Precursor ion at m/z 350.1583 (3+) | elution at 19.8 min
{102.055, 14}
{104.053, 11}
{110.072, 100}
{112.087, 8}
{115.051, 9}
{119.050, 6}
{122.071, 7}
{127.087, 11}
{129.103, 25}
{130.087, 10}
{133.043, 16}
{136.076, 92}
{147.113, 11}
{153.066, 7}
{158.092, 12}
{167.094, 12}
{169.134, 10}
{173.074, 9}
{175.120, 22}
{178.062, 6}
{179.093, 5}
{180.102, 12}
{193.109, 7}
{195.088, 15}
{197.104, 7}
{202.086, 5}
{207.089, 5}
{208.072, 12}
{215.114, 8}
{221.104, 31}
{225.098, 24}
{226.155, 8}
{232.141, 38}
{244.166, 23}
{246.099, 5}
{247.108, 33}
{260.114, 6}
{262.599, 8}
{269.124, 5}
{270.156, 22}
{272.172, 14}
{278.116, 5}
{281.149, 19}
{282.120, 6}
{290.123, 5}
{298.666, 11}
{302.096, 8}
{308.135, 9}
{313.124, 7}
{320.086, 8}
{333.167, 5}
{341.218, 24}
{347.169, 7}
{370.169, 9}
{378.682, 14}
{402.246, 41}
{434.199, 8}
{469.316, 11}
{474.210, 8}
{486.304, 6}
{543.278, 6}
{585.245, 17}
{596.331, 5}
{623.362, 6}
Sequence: EYC[+57.0215]GHGIGR
Reliability: 99%
Molecular formula: C43H65N15O14S
Theoretical neutral mass: 1047.4556 Da
Precursor mass error: -2.4 ppm
Precursor neutral mass: 1047.453 Da
Residues the ladder does not order: E1-Y2, G6-I7
Assignments:
{102.055, 14} a1
{104.053, 11} unknown
{110.072, 100} Imm-H
{112.087, 8} Imm-R-NH3
{115.051, 9} unknown
{119.050, 6} unknown
{122.071, 7} unknown
{127.087, 11} unknown
{129.103, 25} unknown
{130.087, 10} unknown
{133.043, 16} Imm-C(cam)
{136.076, 92} Imm-Y
{147.113, 11} unknown
{153.066, 7} unknown
{158.092, 12} y1-NH3
{167.094, 12} int. GH-CO
{169.134, 10} unknown
{173.074, 9} unknown
{175.120, 22} y1
{178.062, 6} unknown
{179.093, 5} unknown
{180.102, 12} unknown
{193.109, 7} unknown
{195.088, 15} int. GH
{197.104, 7} unknown
{202.086, 5} unknown
{207.089, 5} unknown
{208.072, 12} unknown
{215.114, 8} y2-NH3
{221.104, 31} unknown
{225.098, 24} unknown
{226.155, 8} unknown
{232.141, 38} y2
{244.166, 23} unknown
{246.099, 5} unknown
{247.108, 33} unknown
{260.114, 6} unknown
{262.599, 8} unknown
{269.124, 5} unknown
{270.156, 22} y5 2+
{272.172, 14} unknown
{278.116, 5} unknown
{281.149, 19} unknown
{282.120, 6} unknown
{290.123, 5} unknown
{298.666, 11} y6 2+
{302.096, 8} unknown
{308.135, 9} unknown
{313.124, 7} unknown
{320.086, 8} unknown
{333.167, 5} unknown
{341.218, 24} unknown
{347.169, 7} unknown
{370.169, 9} y7-NH3 2+
{378.682, 14} y7 2+
{402.246, 41} y4
{434.199, 8} unknown
{469.316, 11} unknown
{474.210, 8} unknown
{486.304, 6} unknown
{543.278, 6} unknown
{585.245, 17} unknown
{596.331, 5} y6
{623.362, 6} unknown

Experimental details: Digestion was done with trypsin. Instrument used: Q Exactive HF. Fragmentation used: HCD.